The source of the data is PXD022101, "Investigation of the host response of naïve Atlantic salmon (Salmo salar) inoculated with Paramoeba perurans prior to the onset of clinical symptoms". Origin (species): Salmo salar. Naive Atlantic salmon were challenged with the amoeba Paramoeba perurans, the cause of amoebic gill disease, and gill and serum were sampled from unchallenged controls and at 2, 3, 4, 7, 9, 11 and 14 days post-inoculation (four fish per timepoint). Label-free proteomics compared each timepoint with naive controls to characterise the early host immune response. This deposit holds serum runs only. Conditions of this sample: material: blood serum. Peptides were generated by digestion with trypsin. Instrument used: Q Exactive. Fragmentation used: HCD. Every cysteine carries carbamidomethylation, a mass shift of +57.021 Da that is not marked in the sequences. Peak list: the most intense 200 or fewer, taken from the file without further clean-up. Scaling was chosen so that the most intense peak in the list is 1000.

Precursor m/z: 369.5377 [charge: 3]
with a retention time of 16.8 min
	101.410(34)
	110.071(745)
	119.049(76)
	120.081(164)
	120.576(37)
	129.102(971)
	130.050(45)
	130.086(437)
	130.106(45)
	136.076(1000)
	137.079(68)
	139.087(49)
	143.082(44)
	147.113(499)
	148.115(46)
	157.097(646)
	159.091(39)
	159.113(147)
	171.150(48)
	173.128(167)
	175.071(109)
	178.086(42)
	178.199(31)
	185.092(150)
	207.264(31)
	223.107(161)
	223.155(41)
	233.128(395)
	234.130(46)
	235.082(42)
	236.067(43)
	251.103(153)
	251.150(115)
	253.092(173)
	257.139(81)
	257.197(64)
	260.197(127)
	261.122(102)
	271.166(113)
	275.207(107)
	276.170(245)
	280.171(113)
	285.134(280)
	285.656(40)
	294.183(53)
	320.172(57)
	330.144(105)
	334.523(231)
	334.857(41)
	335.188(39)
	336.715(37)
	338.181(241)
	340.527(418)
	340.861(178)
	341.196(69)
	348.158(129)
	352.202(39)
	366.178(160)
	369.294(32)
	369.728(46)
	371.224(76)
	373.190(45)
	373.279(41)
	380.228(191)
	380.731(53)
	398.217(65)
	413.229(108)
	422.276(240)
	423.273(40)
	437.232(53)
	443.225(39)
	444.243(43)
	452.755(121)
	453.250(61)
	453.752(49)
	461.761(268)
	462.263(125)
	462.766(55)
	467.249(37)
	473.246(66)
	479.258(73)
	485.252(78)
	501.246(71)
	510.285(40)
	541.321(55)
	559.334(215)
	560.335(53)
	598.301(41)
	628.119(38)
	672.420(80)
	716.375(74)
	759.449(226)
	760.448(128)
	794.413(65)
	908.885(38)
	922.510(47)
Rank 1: SPYSIHFKK, near certain, 99%
Formula: C53H79N13O13; Error: -0.7 ppm; Explained intensity: 79%; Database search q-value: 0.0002; Observed mass: 1105.591 Da; Stretches of unproven order: none
Explained peaks:
  147.113 y1
  275.207 y2
  422.276 y3
  559.334 y4
  280.171 y4^2
  672.420 y5
  336.715 y5^2
  759.449 y6
  380.228 y6^2
  922.510 y7
  461.761 y7^2
  510.285 y8^2
  340.527 y8^3
  185.092 b2
  348.158 b3
  129.102 y1-H2O
  130.086 y1-NH3
  257.197 y2-H2O
  541.321 y4-H2O
  371.224 y6-H2O^2
  452.755 y7-H2O^2
  453.250 y7-NH3^2
  330.144 b3-H2O
  157.097 a2
  223.107 int YS-CO
  223.155 int IH-CO
  233.128 int PY-CO
  251.103 int YS
  251.150 int IH
  257.139 int HF-CO
  261.122 int PY
  276.170 int FK
  285.134 int HF
  320.172 int SIH-H2O
  338.181 int SIH
  398.217 int IHF
  413.229 int HFK
  485.252 int SIHF
  501.246 int YSIH
  598.301 int PYSIH
  110.071 imm. H
  120.081 imm. F
  136.076 imm. Y
  130.106 y1-H2O M+1
  137.079 imm. Y M+1
  148.115 y1 M+1
  234.130 int PY-CO M+1
  340.861 y8^3 M+1
  341.196 y8^3 M+2
  380.731 y6^2 M+1
  453.752 y7-NH3^2 M+1
  462.263 y7^2 M+1
  462.766 y7^2 M+2
  560.335 y4 M+1
  760.448 y6 M+1